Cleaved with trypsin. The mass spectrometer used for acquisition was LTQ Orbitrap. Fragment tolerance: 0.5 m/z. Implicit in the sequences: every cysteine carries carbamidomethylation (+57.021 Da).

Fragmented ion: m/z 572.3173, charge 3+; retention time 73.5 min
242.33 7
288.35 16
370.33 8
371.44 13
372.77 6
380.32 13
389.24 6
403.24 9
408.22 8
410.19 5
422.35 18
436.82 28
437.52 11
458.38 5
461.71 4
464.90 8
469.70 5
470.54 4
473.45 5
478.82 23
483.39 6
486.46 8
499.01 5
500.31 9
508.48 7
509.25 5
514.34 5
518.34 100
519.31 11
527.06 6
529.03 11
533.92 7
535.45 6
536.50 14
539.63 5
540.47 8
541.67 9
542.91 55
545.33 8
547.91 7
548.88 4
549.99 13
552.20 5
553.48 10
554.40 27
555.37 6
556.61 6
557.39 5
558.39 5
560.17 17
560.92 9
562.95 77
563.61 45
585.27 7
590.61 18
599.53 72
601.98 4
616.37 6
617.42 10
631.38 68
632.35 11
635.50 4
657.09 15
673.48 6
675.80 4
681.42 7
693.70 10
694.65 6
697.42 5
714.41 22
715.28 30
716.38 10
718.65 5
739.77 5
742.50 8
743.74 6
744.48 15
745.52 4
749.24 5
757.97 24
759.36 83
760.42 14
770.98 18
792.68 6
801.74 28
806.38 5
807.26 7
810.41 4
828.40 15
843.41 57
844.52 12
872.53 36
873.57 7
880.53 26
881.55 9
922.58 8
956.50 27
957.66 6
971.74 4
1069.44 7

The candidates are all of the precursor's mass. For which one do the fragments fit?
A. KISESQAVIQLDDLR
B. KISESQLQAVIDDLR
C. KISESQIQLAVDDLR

Option A, KISESQAVIQLDDLR. Compare the matched b and y ions: 26 for A, 16 for B and 17 for C.

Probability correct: 0.99
Marked peaks: b2 = 242.33, y2 = 288.35, b7^2 = 372.77, y6^2 = 380.32, y3 = 403.24, b8^2 = 422.35, y7^2 = 436.82, b4 = 458.38, b9^2 = 478.82, y8^2 = 486.46, y4-H2O = 500.31, y4 = 518.34, y4 M+1 = 519.31, b10^2 = 542.91, b5 = 545.33, b11-H2O^2 = 590.61, b11^2 = 599.53, y5 = 631.38, y5 M+1 = 632.35, b12^2 = 657.09, b6 = 673.48, b13^2 = 714.41, y6-NH3 = 742.50, b7 = 744.48, b7 M+1 = 745.52, y6 = 759.36, y6 M+1 = 760.42, b14^2 = 770.98, b8 = 843.41, b8 M+1 = 844.52, y7 = 872.53, y7 M+1 = 873.57, b9 = 956.50, b9 M+1 = 957.66